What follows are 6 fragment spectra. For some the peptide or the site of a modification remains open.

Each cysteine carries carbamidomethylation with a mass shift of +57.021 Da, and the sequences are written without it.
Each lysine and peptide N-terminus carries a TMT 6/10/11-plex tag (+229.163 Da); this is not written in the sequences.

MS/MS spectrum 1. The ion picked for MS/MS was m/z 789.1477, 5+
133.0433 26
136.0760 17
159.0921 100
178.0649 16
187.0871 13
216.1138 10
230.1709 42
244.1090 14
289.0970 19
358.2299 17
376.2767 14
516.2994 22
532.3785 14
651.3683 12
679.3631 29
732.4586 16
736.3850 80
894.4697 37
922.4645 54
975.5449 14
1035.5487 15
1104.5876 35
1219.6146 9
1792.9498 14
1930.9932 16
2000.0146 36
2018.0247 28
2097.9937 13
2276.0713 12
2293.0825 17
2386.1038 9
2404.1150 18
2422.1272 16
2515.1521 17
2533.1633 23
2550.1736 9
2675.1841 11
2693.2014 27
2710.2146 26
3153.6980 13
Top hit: QTGYGWICQECDS(ph)SS(ph)SKEDENEAERK with an M+1 precursor
Probability: 25%
Other candidates: QTGYGWICQECDSS(ph)S(ph)SKEDENEAERK with an M+1 precursor (25%); QTGYGWICQECDS(ph)S(ph)SSKEDENEAERK with an M+1 precursor (20%); QTGYGWICQECDS(ph)SSS(ph)KEDENEAERK with an M+1 precursor (10%)
Too few site-determining ions to place the modification firmly.
Annotated peaks (first sequence):
* 133.0433 = Imm-C(cam)
* 136.0760 = Imm-Y
* 159.0921 = Imm-W
* 216.1138 = GW-28 internal
* 230.1709 = whole tag
* 244.1090 = GW internal
* 289.0970 = CQ internal
* 358.2299 = b1
* 376.2767 = y1
* 516.2994 = b3
* 532.3785 = y2
* 651.3683 = a4
* 679.3631 = b4
* 732.4586 = y4
* 736.3850 = b5
* 894.4697 = a6
* 922.4645 = b6
* 975.5449 = y6
* 1035.5487 = b7
* 1104.5876 = y7
* 1219.6146 = y8
* 1792.9498 = y11

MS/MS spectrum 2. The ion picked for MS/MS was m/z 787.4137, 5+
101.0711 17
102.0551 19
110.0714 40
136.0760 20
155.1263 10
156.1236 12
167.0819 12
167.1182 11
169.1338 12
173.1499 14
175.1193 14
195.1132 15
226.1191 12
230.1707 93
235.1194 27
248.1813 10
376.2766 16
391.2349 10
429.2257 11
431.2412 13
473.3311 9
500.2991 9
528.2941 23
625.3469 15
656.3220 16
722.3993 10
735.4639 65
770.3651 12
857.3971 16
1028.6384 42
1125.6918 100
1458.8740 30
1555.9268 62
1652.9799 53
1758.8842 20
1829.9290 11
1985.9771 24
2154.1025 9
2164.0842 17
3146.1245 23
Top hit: SHSDNSPNAFKDASS(ph)PVPPPHVPPPVPPLRPR with an M+1 precursor
Probability: 70%
Other candidates: SHSDNSPNAFKDAS(ph)SPVPPPHVPPPVPPLRPR with an M+1 precursor (20%)
Too few site-determining ions to place the modification firmly.
Protein match: Sorbin and SH3 domain-containing protein 2 (SORBS2, O94875)
Annotated peaks (first sequence):
* 110.0714 = Imm-H
* 167.1182 = PP-28 internal
* 175.1193 = y1
* 195.1132 = PP internal
* 230.1707 = whole tag
* 235.1194 = PH internal
* 391.2349 = PVPP internal
* 429.2257 = PPPH internal
* 431.2412 = PPHV internal
* 528.2941 = PPPHV internal
* 625.3469 = PVPPPH internal
* 656.3220 = b4
* 735.4639 = y6
* 770.3651 = b5
* 857.3971 = b6
* 1028.6384 = y9
* 1125.6918 = y10
* 1458.8740 = y13
* 1555.9268 = y14
* 1652.9799 = y15
* 1758.8842 = b12
* 1829.9290 = b13
* 1985.9771 = b15-98

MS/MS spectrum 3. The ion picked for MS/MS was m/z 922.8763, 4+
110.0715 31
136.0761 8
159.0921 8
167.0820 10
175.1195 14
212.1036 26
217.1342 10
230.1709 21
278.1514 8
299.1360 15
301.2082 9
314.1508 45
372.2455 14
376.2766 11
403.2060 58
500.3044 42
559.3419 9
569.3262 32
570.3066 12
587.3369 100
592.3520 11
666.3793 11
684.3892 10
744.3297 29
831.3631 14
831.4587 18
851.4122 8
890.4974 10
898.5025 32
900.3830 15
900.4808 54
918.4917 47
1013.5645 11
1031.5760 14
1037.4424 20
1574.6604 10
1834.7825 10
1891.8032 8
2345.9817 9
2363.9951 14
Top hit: AAQSPFSIPNS(ph)SSGPYGSQDS(ph)VHS(ph)SPEDGGGGR
Probability: 10%
Other candidates: AAQSPFSIPNSS(ph)SGPYGSQDS(ph)VHS(ph)SPEDGGGGR (10%); AAQSPFSIPNSSSGPYGS(ph)QDS(ph)VHS(ph)SPEDGGGGR (5%); AAQSPFSIPNSSS(ph)GPYGSQDS(ph)VHS(ph)SPEDGGGGR (5%)
Too few site-determining ions to place the modification firmly.
Annotated peaks (first sequence):
* 110.0715 = Imm-H
* 136.0761 = Imm-Y
* 175.1195 = y1
* 212.1036 = PN internal
* 230.1709 = whole tag
* 301.2082 = b1
* 372.2455 = b2
* 403.2060 = y5
* 500.3044 = b3
* 559.3419 = a4
* 569.3262 = b4-18
* 570.3066 = b4-17
* 587.3369 = b4
* 666.3793 = b5-18
* 684.3892 = b5
* 744.3297 = y8
* 831.3631 = y9
* 831.4587 = b6
* 890.4974 = a7
* 900.3830 = y10-98
* 900.4808 = b7-18
* 918.4917 = b7
* 1013.5645 = b8-18
* 1031.5760 = b8
* 1037.4424 = y11-98

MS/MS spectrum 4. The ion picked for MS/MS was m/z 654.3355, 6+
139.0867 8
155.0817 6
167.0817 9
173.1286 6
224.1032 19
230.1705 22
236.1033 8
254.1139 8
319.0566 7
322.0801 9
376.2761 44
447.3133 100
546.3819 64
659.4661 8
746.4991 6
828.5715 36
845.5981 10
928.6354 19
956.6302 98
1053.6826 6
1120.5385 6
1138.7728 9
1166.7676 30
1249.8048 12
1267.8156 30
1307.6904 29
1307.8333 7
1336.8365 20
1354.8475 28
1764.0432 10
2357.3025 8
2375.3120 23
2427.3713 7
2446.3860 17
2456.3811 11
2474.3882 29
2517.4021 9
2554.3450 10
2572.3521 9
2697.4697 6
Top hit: LQKQPLTSPGSVS(ph)PSRDSS(ph)VPGS(ph)PSSIVAK
Probability: 15%
Other candidates: LQKQPLTSPGSVS(ph)PS(ph)RDSSVPGS(ph)PSSIVAK (10%); LQKQPLTSPGSVS(ph)PSRDS(ph)SVPGS(ph)PSSIVAK (10%)
Too few site-determining ions to place the modification firmly.
Annotated peaks (first sequence):
* 155.0817 = PG internal
* 230.1705 = whole tag
* 322.0801 = PGS(ph) internal
* 376.2761 = y1
* 447.3133 = y2
* 546.3819 = y3
* 659.4661 = y4
* 746.4991 = y5
* 828.5715 = b3
* 928.6354 = a4
* 956.6302 = b4
* 1053.6826 = b5
* 1138.7728 = a6
* 1166.7676 = b6
* 1249.8048 = b7-18
* 1267.8156 = b7
* 1336.8365 = b8-18
* 1354.8475 = b8
* 1764.0432 = b13-98
* 2572.3521 = b20-98

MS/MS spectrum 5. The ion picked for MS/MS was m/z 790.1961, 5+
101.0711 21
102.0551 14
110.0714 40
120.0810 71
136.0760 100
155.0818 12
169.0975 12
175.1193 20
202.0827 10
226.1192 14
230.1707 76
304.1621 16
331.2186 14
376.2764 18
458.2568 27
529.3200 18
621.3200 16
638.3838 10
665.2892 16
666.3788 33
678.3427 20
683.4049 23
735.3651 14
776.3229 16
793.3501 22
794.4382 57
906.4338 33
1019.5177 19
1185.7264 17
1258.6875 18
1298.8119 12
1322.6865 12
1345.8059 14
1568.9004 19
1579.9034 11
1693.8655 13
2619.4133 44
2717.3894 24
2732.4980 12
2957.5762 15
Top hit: TPTHQPPKPGS(ph)PGRPACPLSNLLLQS(ph)YEER with an M+1 precursor
Probability: 60%
Other candidates: TPTHQPPKPGS(ph)PGRPACPLSN(deam)LLLQS(ph)YEER (25%); TPTHQPPKPGSPGRPACPLS(ph)NLLLQS(ph)YEER with an M+1 precursor (5%)
Protein match: Coiled-coil domain-containing protein 97 (CCDC97, Q96F63)
Annotated peaks (first sequence):
* 101.0711 = Imm-Q
* 102.0551 = Imm-E
* 110.0714 = Imm-H
* 136.0760 = Imm-Y
* 155.0818 = PG internal
* 169.0975 = PA internal
* 175.1193 = y1
* 202.0827 = SN internal
* 226.1192 = QP internal
* 230.1707 = whole tag
* 304.1621 = y2
* 331.2186 = b1
* 529.3200 = b3
* 638.3838 = a4
* 665.2892 = y5-98
* 666.3788 = b4
* 793.3501 = y6-98
* 794.4382 = b5
* 906.4338 = y7-98
* 1019.5177 = y8-98
* 1345.8059 = b8
* 1568.9004 = b11-98

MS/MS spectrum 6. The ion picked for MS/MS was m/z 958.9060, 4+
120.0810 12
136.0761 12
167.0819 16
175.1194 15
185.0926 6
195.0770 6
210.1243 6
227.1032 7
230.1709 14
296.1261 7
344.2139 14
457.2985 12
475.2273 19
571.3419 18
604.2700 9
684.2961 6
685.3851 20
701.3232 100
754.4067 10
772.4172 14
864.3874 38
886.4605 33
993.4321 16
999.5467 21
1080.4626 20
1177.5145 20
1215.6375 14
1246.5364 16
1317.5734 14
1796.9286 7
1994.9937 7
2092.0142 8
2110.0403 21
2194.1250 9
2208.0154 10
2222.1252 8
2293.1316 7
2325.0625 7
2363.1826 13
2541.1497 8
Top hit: NLNNSNLFS(ph)PVNRDS(ph)ENLAS(ph)PSEYPENGER
Probability: 85%
Modifications: phosphorylation on S9, phosphorylation on S15 and phosphorylation on S20
Protein match: Nuclear pore complex protein Nup98-Nup96 (NUP98, P52948)
Order not shown by the fragments: F8-S20, N27-E29
Annotated peaks:
* 120.0810 = Imm-F
* 136.0761 = Imm-Y
* 167.0819 = PS-18 internal
* 175.1194 = y1
* 185.0926 = PS internal
* 227.1032 = PE internal
* 230.1709 = whole tag
* 344.2139 = b1
* 457.2985 = b2
* 475.2273 = y4
* 571.3419 = b3
* 604.2700 = y5
* 684.2961 = y6-17
* 685.3851 = b4
* 701.3232 = y6
* 754.4067 = b5-18
* 772.4172 = b5
* 864.3874 = y7
* 886.4605 = b6
* 993.4321 = y8
* 999.5467 = b7
* 1080.4626 = y9
* 1177.5145 = y10
* 1215.6375 = b9-98
* 1246.5364 = y11-98
* 1317.5734 = y12-98
* 1796.9286 = b14-98

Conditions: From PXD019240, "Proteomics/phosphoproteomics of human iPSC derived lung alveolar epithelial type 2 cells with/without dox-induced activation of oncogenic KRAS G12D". Source species: Homo sapiens. Cleaved with trypsin. The peptides were measured on Q Exactive HF-X. Fragment peaks have been charge-reduced to 1+ wherever their charge could be determined.